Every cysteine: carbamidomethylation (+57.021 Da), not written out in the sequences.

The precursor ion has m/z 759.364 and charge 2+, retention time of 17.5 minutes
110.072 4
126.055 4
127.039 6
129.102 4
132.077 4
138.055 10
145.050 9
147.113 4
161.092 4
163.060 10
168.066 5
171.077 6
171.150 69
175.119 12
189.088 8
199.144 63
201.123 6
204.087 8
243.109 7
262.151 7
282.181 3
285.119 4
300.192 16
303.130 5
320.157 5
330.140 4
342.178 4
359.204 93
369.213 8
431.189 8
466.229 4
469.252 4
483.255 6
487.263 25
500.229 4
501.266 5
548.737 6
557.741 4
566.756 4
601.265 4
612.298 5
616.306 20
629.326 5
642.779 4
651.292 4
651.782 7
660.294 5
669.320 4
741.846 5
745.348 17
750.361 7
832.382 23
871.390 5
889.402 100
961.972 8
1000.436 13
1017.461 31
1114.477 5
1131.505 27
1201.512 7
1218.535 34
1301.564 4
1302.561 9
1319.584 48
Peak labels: 175.119 -> y1 +R; 262.151 -> y2 +S; 359.204 -> y3 +P; 487.263 -> y4 +Q; 616.306 -> y5 +E; 745.348 -> y6 +E; 832.382 -> y7 +S; 889.402 -> y8 +G; 1017.461 -> y9 +Q; 1131.505 -> y10 +N; 1218.535 -> y11 +S; 1319.584 -> y12 +T; 660.294 -> y12 2+; 199.144 -> b2 +VV; 300.192 -> b3 +T; 501.266 -> b5 +SN; 629.326 -> b6 +Q; 342.178 -> y3-NH3; 469.252 -> y4-H2O; 871.390 -> y8-H2O; 1000.436 -> y9-NH3; 500.229 -> y9-H2O 2+; 1114.477 -> y10-NH3; 557.741 -> y10-NH3 2+; 1201.512 -> y11-NH3; 1301.564 -> y12-H2O; 1302.561 -> y12-NH3; 651.292 -> y12-H2O 2+; 651.782 -> y12-NH3 2+; 282.181 -> b3-H2O; 369.213 -> b4-H2O; 483.255 -> b5-H2O; 612.298 -> b6-NH3; 669.320 -> b7-NH3; 171.150 -> a2; 750.361 -> parent-H2O 2+; 161.092 -> internal-TS-CO; 171.077 -> internal-TS-H2O; 189.088 -> internal-TS; 201.123 -> internal-VT; 243.109 -> internal-NQ; 285.119 -> internal-TSN-H2O; 303.130 -> internal-TSN; 330.140 -> internal-SNQ; 431.189 -> internal-TSNQ
Match: VVTSNQGSEEQPSR
Est. probability: 0.99
Mods: none | Chemical formula: C60H100N20O26 | Calculated mass: 1516.7118 Da | Share of listed intensity explained: 87% | Bond coverage: 12 of 13 | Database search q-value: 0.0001 | Observed mass: 1516.713 Da

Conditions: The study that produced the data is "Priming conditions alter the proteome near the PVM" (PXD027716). Sample organism: Mus musculus. Conditions of this sample: strain: T. gondii ME49 expressing GFP and luciferase; material: bone marrow-derived dendritic cells; treatment: Toxoplasma gondii infection; time: 2 h post-infection. The proteins underwent trypsin digestion. MS2 spectra: HCD, acquired on Q Exactive HF.